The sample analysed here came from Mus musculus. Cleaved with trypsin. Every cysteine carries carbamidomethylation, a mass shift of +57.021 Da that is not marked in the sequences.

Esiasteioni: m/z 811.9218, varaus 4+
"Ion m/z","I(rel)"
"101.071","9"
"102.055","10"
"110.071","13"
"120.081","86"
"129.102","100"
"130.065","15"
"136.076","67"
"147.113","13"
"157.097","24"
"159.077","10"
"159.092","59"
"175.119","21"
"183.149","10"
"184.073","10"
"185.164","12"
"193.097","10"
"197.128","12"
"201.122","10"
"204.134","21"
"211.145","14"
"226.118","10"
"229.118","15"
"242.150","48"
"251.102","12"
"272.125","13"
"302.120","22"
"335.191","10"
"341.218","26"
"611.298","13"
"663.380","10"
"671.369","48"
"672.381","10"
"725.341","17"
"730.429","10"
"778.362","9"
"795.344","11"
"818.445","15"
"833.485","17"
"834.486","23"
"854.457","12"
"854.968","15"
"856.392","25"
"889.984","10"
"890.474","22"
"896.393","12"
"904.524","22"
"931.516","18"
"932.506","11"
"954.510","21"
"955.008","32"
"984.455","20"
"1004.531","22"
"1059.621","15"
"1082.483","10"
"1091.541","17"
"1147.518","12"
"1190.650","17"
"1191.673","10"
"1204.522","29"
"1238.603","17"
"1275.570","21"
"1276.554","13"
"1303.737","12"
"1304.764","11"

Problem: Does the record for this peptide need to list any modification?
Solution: No, none to report.

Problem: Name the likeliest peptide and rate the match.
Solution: GVDYETLKNAFVEASMSVIMKLFPQLEGK
ID confidence: confident, 99%
Close rivals: none close

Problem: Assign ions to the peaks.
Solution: {"y1": 147.113, "y2": 204.134, "y6": 671.369, "y7": 818.445, "y8": 931.516, "y9": 1059.621, "y10": 1190.650, "y11": 1303.737, "y15^2": 854.457, "y16^2": 889.984, "y17^2": 954.510, "b2": 157.097, "b3": 272.125, "b7": 778.362, "b10": 1091.541, "b11": 1238.603, "b11-NH3^2": 611.298, "b13-NH3^2": 725.341, "a2": 129.102, "AS internal": 159.077, "VE-CO internal": 201.122, "PQ internal": 226.118, "VE internal": 229.118, "QL internal": 242.150, "imm Q": 101.071, "imm E": 102.055, "imm F": 120.081, "imm Y": 136.076, "y17^2 iso1": 955.008}

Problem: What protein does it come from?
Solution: All-trans-retinol 13,14-reductase (Retsat, Q64FW2), residues 482 to 510.